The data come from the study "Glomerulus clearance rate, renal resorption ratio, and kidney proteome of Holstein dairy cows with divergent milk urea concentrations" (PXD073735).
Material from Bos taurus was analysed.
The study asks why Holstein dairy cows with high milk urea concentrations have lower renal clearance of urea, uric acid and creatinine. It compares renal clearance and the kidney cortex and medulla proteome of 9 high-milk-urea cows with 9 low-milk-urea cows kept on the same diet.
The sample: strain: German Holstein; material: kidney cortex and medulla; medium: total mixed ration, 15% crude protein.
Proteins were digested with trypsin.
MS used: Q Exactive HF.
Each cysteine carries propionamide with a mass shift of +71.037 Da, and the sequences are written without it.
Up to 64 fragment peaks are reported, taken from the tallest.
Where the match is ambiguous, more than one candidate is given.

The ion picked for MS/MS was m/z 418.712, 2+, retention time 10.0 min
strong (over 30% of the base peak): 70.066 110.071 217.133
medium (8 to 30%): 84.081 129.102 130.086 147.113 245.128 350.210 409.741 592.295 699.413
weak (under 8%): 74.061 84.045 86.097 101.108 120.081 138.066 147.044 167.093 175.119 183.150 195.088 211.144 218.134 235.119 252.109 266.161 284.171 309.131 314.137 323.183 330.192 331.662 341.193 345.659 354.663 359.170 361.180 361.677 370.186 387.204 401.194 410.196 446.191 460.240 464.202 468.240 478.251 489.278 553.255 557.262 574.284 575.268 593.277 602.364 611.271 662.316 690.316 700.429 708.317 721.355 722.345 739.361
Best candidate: PFNHGHK
Confidence: 0.99
Runners-up: n/a
Modifications: none; Elemental formula: C38H53N13O9; Explained intensity: 73%; Bonds covered: 6 of 6; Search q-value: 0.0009; Species: Bos taurus; Cleavage: one end was not made by the enzyme; Residues the ladder does not order: none
Peak assignments: 70.066 immonium P, 84.081 immonium K-NH3, 101.108 immonium K, 110.071 immonium H, 120.081 immonium F, 129.102 y1-H2O, 130.086 y1-NH3, 147.113 y1, 167.093 int HG-CO, 195.088 int HG, 217.133 a2, 218.134 a2+i, 245.128 b2, 252.109 int NH, 266.161 y2-H2O, 284.171 y2, 309.131 int NHG, 323.183 y3-H2O, 341.193 y3, 345.659 b6²⁺, 359.170 b3, 370.186 y6²⁺, 410.196 parent-NH3²⁺, 446.191 int NHGH, 460.240 y4-H2O, 478.251 y4, 553.255 b5, 575.268 y5-NH3, 592.295 y5, 662.316 a6, 690.316 b6, 739.361 y6